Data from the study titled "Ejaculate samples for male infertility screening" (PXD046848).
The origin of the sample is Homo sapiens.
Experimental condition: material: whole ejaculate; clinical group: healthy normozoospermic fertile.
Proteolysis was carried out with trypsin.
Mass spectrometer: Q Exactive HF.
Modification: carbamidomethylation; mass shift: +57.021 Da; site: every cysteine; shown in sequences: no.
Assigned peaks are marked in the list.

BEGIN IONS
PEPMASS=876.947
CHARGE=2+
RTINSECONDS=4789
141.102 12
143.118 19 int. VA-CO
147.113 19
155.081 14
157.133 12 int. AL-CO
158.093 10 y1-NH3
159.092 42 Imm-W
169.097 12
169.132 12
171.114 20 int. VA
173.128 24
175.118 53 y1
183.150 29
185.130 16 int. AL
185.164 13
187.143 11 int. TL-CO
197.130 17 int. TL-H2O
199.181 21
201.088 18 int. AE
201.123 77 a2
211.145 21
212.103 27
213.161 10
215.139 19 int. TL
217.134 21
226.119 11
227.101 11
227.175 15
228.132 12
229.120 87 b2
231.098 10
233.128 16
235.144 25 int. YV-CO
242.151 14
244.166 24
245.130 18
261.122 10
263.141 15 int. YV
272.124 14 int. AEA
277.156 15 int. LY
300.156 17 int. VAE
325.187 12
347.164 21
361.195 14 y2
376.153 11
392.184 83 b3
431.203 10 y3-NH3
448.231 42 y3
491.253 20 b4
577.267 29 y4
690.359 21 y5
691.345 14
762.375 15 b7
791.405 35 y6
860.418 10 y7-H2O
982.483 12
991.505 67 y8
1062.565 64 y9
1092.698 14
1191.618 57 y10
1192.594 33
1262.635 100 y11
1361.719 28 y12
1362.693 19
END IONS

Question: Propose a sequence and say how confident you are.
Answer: DLYVAEALSTLESWR
P(correct): 0.99

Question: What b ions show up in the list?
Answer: b2, b3, b4 and b7.

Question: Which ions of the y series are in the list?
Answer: y1, y2, y3, y4, y5, y6, y8, y9, y10, y11 and y12.

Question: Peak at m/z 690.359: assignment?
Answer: Peak m/z 690.359 -> y5: the last 5 residues (LESWR), charge 1+.